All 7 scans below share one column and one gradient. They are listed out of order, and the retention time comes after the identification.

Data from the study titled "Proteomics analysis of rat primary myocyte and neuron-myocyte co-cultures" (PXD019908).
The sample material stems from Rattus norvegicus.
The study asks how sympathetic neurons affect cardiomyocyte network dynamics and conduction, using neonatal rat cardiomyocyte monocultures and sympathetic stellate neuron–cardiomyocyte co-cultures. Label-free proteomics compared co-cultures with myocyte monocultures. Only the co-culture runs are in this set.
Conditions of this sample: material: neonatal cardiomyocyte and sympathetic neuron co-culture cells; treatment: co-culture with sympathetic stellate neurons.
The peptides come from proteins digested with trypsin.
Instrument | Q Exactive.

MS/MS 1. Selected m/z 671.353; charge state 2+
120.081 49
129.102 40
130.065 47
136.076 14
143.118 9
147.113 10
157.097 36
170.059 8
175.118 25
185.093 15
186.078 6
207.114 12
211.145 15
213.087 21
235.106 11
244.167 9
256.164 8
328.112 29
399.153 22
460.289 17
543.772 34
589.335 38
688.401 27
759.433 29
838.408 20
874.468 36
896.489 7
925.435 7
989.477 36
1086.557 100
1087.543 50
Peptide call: GVVPDDAVETLAR
Probability: 99%
Alternative assignments: none
Explained peaks: 1086.56 -> y10; 129.10 -> a2; 589.34 -> y5; 874.47 -> y8; 989.48 -> y9; 157.10 -> b2; 543.77 -> y10++; 759.43 -> y7; 328.11 -> internal PDD; 688.40 -> y6; 175.12 -> y1; 399.15 -> internal PDDA; 213.09 -> internal PD; 460.29 -> y4; 185.09 -> internal PD-CO; 256.16 -> b3
Recorded at 74.4 min

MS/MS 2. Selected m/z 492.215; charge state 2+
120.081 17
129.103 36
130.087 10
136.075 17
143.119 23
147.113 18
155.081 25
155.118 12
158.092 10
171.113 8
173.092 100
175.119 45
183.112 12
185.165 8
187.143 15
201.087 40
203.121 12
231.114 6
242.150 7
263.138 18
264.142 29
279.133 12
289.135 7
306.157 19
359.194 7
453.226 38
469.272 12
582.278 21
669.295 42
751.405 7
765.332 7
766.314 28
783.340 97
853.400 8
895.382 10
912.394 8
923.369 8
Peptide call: AENSEFMR
Probability: 99%
Alternative assignments: none
Explained peaks: 173.09 -> a2; 783.34 -> y6; 175.12 -> y1; 669.30 -> y5; 201.09 -> b2; 453.23 -> y3; 766.31 -> y6-NH3; 582.28 -> y4; 306.16 -> y2; 120.08 -> Imm-F; 158.09 -> y1-NH3; 912.39 -> y7; 289.14 -> y2-NH3; 765.33 -> y6-H2O
Recorded at 42.4 min

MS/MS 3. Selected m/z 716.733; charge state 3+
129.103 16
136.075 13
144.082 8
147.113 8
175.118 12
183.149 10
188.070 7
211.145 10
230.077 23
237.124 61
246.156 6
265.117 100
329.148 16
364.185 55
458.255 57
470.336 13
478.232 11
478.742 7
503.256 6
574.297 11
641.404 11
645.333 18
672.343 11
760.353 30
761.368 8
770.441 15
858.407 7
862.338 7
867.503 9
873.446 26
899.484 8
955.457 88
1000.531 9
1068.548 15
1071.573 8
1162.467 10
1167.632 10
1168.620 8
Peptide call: NDVSLKPLPLATEEGNPLLK
Probability: 99%
Alternative assignments: none
Explained peaks: 230.08 -> b2; 129.10 -> y1-H2O; 329.15 -> b3; 770.44 -> y7; 470.34 -> y4; 641.40 -> y6; 1167.63 -> y11-NH3; 1000.53 -> y9; 867.50 -> b8; 1071.57 -> y10; 899.48 -> y8; 147.11 -> y1
Likely also present: MPPYDEETQAIIDAAQEAR, 3+, precursor 716.67. Ions: 175.12 -> y1; 246.16 -> y2; 503.26 -> y4; 574.30 -> y5; 645.33 -> y6; 873.45 -> y8; 1162.47 -> b10
Recorded at 92.2 min

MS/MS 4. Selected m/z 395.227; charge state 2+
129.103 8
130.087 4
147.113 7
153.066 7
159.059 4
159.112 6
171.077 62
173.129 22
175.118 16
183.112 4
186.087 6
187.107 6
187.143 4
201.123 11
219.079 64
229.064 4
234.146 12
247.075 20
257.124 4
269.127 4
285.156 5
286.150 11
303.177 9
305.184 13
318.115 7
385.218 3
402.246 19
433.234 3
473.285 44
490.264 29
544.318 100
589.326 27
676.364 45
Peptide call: ISVGQASK
Probability: 99%
Alternative assignments: none
Explained peaks: 676.36 -> y7; 490.26 -> y5; 589.33 -> y6; 173.13 -> a2; 305.18 -> y3; 234.15 -> y2; 201.12 -> b2; 129.10 -> y1-H2O; 147.11 -> y1; 285.16 -> internal VGQ; 257.12 -> internal GQA; 130.09 -> y1-NH3; 183.11 -> b2-H2O; 433.23 -> y4
Recorded at 32.0 min

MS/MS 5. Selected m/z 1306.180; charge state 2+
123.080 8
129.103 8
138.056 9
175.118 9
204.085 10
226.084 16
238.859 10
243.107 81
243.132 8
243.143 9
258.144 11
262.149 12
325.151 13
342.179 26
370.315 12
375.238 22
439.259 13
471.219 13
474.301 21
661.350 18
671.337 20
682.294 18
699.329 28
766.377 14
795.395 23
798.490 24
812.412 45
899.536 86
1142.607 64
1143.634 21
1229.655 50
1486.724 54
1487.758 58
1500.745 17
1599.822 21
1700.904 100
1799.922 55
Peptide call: NQVEDLLVTLEQSGADTPQVVLSR
Probability: 99%
Alternative assignments: none
Explained peaks: 1700.90 -> y16; 899.54 -> y8; 243.11 -> b2; 1142.61 -> y11; 1799.92 -> y17; 1486.72 -> y14; 1229.66 -> y12; 812.41 -> b7; 699.33 -> b6; 342.18 -> b3; 798.49 -> y7; 795.40 -> b7-NH3; 375.24 -> y3; 474.30 -> y4; 1599.82 -> y15; 671.34 -> a6; 682.29 -> b6-NH3; 226.08 -> b2-NH3; 471.22 -> b4; 325.15 -> b3-NH3; 262.15 -> y2; 175.12 -> y1; 243.13 -> internal LE
Recorded at 118.6 min

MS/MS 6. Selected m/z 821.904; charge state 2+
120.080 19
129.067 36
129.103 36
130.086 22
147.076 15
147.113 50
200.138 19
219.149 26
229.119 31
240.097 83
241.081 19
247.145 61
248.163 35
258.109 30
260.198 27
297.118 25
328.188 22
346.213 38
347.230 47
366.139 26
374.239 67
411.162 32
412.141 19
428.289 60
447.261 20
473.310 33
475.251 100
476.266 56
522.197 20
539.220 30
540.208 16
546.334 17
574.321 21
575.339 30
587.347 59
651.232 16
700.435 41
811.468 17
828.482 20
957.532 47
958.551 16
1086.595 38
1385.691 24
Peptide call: EQGNQEEQLNVNLK
Probability: 99%
Alternative assignments: none
Explained peaks: 240.10 -> b2-H2O; 374.24 -> y3; 587.35 -> y5; 147.11 -> y1; 957.53 -> y8; 700.44 -> y6; 1086.60 -> y9; 129.10 -> y1-H2O; 473.31 -> y4; 411.16 -> b4-H2O; 258.11 -> b2; 539.22 -> b5-H2O; 260.20 -> y2; 297.12 -> b3-H2O; 1385.69 -> y12; 130.09 -> y1-NH3; 828.48 -> y7; 241.08 -> b2-NH3; 412.14 -> b4-NH3; 811.47 -> y7-NH3; 540.21 -> b5-NH3
Recorded at 57.9 min

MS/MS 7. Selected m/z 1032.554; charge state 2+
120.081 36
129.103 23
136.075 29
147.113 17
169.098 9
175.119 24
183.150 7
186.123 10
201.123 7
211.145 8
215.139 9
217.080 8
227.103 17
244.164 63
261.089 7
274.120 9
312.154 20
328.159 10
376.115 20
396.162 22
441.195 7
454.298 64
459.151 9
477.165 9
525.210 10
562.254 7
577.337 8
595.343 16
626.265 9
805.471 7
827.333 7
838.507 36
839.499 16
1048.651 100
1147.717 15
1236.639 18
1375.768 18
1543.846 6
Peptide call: MEDTLVNNVPLPSSLPLPK
Probability: 99%
Alternative assignments: none
Explained peaks: 1048.65 -> y10; 454.30 -> y4; 244.16 -> y2; 838.51 -> y8; 129.10 -> y1-H2O; 376.12 -> b3; 1375.77 -> y13; 147.11 -> y1; 595.34 -> internal PLPSSL; 1147.72 -> y11; 328.16 -> internal VNN; 477.17 -> b4; 215.14 -> internal TL; 459.15 -> b4-H2O; 217.08 -> internal DT; 211.15 -> internal PL; 183.15 -> internal PL-CO; 201.12 -> internal SL; 261.09 -> b2
Recorded at 104.2 min